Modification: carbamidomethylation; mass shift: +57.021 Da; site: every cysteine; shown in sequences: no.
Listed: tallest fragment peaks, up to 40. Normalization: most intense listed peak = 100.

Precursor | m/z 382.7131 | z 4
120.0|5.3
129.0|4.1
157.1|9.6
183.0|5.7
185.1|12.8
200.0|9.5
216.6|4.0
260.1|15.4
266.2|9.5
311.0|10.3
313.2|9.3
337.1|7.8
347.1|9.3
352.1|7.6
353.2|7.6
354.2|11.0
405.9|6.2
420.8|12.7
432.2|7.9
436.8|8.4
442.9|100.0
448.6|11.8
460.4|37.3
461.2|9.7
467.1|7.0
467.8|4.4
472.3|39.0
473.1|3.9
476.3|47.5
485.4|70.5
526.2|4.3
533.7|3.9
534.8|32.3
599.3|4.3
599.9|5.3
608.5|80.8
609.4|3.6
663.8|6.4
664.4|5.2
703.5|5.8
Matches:
  LAQFVEHWKELK (prob. 99%)
Modified residues: none
Matched intensity: 52%
Cleavages seen: 8 of 11
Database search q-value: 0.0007
Observed mass: 1526.823 Da
Order taken from the database: W8-E10, L11-K12
Peak labels: 260.1 = y2; 703.5 = y5; 420.8 = y6^2+; 485.4 = y7^2+; 534.8 = y8^2+; 608.5 = y9^2+; 448.6 = y10^3+; 472.3 = y11^3+; 185.1 = b2; 313.2 = b3; 460.4 = b4; 157.1 = a2 or b3^2+; 120.0 = immonium F

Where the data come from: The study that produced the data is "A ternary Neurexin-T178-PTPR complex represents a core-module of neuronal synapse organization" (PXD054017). The study's record names Mus musculus and Rattus norvegicus. The sample: material: brain membrane fraction; treatment: affinity purification with anti-NRX1A; method: Orbitrap Elite, CID top10. Proteins were digested with trypsin. The fragment scans are low resolution (about ±0.5 m/z).